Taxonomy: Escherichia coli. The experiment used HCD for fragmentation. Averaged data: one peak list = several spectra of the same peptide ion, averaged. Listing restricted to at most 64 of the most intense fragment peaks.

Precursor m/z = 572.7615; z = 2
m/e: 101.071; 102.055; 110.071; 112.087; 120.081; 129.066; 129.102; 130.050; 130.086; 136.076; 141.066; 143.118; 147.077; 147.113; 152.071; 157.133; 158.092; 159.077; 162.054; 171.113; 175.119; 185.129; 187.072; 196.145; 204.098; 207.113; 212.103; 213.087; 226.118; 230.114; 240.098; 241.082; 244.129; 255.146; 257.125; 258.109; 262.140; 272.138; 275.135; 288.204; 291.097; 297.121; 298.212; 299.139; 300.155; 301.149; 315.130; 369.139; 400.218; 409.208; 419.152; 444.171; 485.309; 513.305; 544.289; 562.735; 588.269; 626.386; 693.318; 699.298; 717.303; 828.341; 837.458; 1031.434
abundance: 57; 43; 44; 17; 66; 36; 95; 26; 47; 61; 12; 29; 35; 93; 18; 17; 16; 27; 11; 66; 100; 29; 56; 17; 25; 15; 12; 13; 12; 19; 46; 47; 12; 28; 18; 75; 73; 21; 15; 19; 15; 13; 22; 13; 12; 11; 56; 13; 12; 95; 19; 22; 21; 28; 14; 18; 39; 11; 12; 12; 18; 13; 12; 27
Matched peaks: 147.113 y1, 262.140 y2, 409.208 y3, 717.303 y5, 1031.434 y8, 171.113 b2, 300.155 b3, 129.102 y1-H2O, 130.086 y1-NH3, 244.129 y2-H2O, 699.298 y5-H2O, 828.341 y6-NH3, 143.118 a2, 297.121 internal GEQ-H2O, 315.130 internal GEQ, 101.071 imm Q, 102.055 imm E, 120.081 imm F, 136.076 imm Y
Likeliest peptide: IGEQE[+15.9949]YFDK
Probability correct: 0.99
Mods: oxidation on E5; Matched intensity: 44%; Bond coverage: 7 of 8; Protein match: Ketol-acid reductoisomerase (NADP(+)) (ilvC, P05793); Residues: 349-357; Organism: Escherichia coli